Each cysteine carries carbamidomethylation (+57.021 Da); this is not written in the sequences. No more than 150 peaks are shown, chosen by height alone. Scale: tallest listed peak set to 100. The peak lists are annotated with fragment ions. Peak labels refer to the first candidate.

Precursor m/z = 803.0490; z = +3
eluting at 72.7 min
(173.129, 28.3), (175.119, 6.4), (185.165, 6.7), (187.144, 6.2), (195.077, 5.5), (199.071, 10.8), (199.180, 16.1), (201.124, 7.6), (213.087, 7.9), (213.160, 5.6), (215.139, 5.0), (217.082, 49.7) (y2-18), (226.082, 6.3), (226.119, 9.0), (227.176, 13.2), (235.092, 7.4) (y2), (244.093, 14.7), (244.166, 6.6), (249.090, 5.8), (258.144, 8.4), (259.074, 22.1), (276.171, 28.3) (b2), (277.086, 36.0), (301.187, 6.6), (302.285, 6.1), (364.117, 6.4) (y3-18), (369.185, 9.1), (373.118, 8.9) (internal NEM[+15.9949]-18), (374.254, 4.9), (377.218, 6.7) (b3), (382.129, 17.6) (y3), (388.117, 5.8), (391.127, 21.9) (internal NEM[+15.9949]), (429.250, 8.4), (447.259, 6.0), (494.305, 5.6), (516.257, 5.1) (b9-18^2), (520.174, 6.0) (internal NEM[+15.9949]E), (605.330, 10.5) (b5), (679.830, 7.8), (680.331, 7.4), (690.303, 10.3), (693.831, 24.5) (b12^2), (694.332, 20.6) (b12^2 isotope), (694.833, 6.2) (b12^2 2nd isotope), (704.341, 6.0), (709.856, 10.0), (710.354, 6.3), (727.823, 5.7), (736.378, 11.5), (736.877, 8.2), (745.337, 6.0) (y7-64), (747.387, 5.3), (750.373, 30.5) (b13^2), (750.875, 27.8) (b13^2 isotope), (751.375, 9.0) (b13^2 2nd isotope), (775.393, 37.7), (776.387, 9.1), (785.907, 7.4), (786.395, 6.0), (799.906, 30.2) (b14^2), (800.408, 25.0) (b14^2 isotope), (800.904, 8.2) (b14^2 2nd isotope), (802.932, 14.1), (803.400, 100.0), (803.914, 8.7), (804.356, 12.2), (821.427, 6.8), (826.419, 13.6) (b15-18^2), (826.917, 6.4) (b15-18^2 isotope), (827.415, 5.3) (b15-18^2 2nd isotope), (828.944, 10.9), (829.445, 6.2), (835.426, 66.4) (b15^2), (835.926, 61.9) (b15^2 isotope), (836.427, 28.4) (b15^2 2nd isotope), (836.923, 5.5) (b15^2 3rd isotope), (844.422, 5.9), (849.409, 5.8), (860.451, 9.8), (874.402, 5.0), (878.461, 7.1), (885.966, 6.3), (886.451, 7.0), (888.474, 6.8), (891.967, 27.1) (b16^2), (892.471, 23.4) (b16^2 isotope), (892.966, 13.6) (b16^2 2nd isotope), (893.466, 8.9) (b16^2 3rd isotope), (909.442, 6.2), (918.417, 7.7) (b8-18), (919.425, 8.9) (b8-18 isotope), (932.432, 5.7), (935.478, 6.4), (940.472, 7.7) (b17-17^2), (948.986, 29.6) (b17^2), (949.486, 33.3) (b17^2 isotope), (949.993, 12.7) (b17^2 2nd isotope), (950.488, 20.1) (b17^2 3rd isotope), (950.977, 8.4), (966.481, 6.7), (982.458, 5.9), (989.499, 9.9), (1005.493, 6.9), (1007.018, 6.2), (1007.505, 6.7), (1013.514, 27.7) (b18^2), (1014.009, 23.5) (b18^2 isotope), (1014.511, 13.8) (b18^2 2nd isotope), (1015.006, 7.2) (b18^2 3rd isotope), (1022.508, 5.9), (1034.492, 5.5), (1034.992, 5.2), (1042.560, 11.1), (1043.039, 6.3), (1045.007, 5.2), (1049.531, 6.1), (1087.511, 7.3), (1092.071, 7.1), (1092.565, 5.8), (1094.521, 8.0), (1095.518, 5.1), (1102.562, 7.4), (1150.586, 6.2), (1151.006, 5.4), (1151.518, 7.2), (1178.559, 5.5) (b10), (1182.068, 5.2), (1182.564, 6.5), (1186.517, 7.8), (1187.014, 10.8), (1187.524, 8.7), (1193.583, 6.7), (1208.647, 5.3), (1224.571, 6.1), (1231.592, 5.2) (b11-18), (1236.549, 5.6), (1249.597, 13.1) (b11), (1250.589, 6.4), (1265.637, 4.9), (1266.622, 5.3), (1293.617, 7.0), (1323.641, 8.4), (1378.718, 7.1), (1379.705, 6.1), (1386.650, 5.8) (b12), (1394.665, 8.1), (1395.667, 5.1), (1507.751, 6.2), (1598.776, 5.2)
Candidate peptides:
1. FKTLDEDSIEAHLVAINEM[+15.9949]ES | 0.99
Formula: C103H163N25O39S
Monoisotopic mass: 2406.1261 Da
Mass error: -0.4 ppm
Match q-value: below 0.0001
Protein match: Proteasome subunit alpha type (Esi_0188_0013, D7FPB2)

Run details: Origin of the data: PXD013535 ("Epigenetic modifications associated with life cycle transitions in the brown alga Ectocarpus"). The origin of the sample is Ectocarpus siliculosus. enzyme=trypsin. Run on Q Exactive HF-X, fragmented with HCD.